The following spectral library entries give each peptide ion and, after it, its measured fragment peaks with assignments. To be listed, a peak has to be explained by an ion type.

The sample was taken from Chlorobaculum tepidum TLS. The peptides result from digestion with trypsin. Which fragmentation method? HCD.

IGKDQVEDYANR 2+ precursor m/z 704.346
186.123 51 internal GK
244.093 16 internal DQ
244.129 14 internal KD
289.162 12 y2
299.206 12 b3
343.161 9 internal DQV
360.199 14 y3
414.235 16 b4
523.262 70 y4
610.779 14 y10-NH3(2+)
619.295 34 y10(2+)
638.289 28 y5
647.805 39 y11(2+)
767.332 92 y6
866.399 83 y7
976.446 23 y8-H2O
977.436 11 y8-NH3
994.457 47 y8
1109.486 100 y9
Confidence: 99%

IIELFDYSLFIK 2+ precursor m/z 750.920
199.180 100 a2
201.123 3 internal SL
215.139 15 internal IE-CO
227.175 49 b2
233.165 10 internal LF-CO
243.134 19 internal IE
260.197 9 y2
261.159 7 internal LF
263.102 5 internal FD
346.176 4 internal YSL-H2O
348.119 5 internal DYS-H2O
348.192 5 internal SLF
356.218 28 b3
364.187 3 internal YSL
366.130 3 internal DYS
372.192 3 internal ELF-H2O
376.187 5 internal LFD
390.202 3 internal ELF
407.265 18 y3
469.301 3 b4
479.212 3 internal DYSL
505.231 3 internal ELFD
511.256 3 internal YSLF
513.199 4 internal FDYS
520.349 9 y4
607.381 10 y5
770.444 16 y6
885.471 20 y7
1032.540 26 y8
1145.623 17 y9
1256.655 4 y10-H2O
1257.661 5 y10-H2O M+1
1274.666 26 y10
Confidence: 99%

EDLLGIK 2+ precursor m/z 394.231
199.180 11 internal LL-CO
201.123 9 internal DL-CO
217.082 8 a2
227.066 16 b2-H2O
227.175 6 internal LL
229.118 4 internal DL
242.186 4 y2-H2O
245.076 12 b2
260.197 16 y2
284.197 12 internal LLG
317.218 100 y3
340.150 5 b3-H2O
399.225 5 internal DLLG
430.302 59 y4
543.387 17 y5
658.413 7 y6
Confidence: 99%

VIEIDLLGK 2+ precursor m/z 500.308
185.165 100 a2
199.180 36 internal LL-CO
204.134 21 y2
213.159 26 b2
215.139 14 internal IE-CO
227.176 13 internal LL
229.118 13 internal ID
243.133 15 internal IE
317.219 30 y3
340.150 14 internal EID-H2O
342.203 12 b3
358.161 26 internal EID
430.302 22 y4
471.245 25 internal IEID
545.331 11 y5
658.414 26 y6
769.448 13 y7-H2O
787.456 77 y7
900.536 14 y8
Confidence: 99%